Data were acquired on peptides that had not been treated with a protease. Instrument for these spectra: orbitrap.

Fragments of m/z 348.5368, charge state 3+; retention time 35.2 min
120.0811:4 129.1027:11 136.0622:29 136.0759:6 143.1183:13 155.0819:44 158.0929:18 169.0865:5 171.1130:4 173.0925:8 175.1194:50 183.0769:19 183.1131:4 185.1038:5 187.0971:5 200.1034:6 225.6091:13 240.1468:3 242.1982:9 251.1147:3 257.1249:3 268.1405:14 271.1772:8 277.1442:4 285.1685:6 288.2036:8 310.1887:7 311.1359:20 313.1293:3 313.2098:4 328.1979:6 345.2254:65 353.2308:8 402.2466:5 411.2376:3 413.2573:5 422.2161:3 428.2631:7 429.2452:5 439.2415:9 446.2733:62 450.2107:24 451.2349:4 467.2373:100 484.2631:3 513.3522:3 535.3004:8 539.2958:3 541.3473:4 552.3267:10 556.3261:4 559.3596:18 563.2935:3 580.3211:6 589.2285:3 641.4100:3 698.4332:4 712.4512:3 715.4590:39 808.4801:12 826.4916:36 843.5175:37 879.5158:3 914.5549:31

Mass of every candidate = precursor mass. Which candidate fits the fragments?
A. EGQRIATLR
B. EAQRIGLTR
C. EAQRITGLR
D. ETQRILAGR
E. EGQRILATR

Chosen: C (EAQRITGLR).

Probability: 0.99
Peaks accounted for:
- 467.24: b4-H2O+
- 345.23: y3+
- 446.27: y4+
- 175.12: y1+
- 715.46: y6+
- 843.52: y7+
- 826.49: y7-NH3+
- 914.55: y8+
- 311.14: b3-H2O+
- 183.08: b2-H2O+
- 158.09: y1-NH3+
- 559.36: y5+
- 143.12: internal GL-CO
- 288.20: y2+
- 173.09: a2+
- 271.18: y2-NH3+
- 428.26: y4-H2O+
- 328.20: y3-NH3+
- 200.10: internal AQ
- 580.32: b5-H2O+
- 285.17: internal QR
- 429.25: y4-NH3+
- 413.26: y7-H2O++
- 541.35: y5-H2O+
- 171.11: internal GL
- 698.43: y6-NH3+